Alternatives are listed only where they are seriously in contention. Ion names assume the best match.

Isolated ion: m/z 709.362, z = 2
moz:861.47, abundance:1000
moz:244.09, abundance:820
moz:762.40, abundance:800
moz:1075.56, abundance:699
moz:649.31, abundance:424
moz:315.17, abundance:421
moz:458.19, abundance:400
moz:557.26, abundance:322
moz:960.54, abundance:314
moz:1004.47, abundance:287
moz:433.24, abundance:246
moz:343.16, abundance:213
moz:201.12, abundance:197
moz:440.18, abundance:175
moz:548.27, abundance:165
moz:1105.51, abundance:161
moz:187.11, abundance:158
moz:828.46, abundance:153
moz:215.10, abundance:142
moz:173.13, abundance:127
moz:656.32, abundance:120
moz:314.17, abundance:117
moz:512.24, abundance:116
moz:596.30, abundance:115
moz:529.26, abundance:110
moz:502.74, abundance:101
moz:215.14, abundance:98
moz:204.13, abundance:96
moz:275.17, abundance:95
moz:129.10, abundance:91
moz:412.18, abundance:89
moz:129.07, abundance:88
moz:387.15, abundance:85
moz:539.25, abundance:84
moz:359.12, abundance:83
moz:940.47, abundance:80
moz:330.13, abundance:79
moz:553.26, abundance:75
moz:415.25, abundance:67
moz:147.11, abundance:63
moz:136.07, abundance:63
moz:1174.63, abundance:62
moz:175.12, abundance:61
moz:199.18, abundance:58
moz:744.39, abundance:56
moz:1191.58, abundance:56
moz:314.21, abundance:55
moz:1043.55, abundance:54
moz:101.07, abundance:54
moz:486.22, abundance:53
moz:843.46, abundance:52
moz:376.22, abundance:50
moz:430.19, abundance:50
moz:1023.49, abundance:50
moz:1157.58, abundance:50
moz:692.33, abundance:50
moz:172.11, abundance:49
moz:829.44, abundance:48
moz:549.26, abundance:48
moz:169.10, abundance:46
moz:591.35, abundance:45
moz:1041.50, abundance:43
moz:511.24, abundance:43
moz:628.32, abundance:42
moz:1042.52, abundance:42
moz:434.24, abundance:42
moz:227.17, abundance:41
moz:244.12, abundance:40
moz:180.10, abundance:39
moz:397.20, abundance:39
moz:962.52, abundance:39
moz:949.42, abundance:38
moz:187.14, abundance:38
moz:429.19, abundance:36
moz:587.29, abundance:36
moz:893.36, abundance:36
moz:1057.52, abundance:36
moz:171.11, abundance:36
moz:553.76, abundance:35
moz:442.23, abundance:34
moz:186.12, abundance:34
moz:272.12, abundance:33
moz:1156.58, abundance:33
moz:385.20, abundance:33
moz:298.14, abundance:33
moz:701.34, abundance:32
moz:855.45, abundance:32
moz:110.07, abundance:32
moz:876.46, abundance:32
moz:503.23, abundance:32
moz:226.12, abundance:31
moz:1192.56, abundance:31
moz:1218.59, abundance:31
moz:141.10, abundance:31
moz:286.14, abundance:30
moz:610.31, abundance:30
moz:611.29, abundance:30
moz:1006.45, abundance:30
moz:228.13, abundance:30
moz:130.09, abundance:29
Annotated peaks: 101.07 a2, 129.07 b2, 129.10 y1-H2O, 130.09 y1-NH3, 147.11 y1, 186.12 y2-H2O, 187.11 y2-NH3, 187.14 internal-LT-CO, 204.13 y2, 215.10 internal-DV, 215.14 internal-LT, 244.09 b3, 275.17 y3, 315.17 a4, 330.13 internal-DVD, 343.16 b4, 376.22 y4, 387.15 internal-GDVD, 429.19 internal-DVDV, 430.19 a5, 433.24 y5, 440.18 b5-H2O, 458.19 b5, 529.26 a6, 539.25 b6-H2O, 548.27 y6, 557.26 b6, 649.31 y7, 656.32 b7, 744.39 y8-H2O, 762.40 y8, 843.46 y9-H2O, 861.47 y9, 960.54 y10, 1075.56 y11, 1174.63 y12
Peptide call: AGDVDVVLTDGTAGK
P(correct): 0.99
Not ruled out: none in contention
PTMs: none | Formula: C59H100N16O24 | Intensity explained: 67% | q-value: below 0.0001 | Order not shown by the fragments: A1-G2
Probably mixed in: SLITPEM[Oxidation]QAAVDK (2+, m/z 709.86): 201.12 b2, 314.21 b3, 415.25 b4, 1004.47 y9, 1105.51 y10, 1157.58 b11

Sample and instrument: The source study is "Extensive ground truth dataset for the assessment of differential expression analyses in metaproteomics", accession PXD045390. For digestion, trypsin was used. Precursors were fragmented using HCD; instrument: Orbitrap Exploris 480.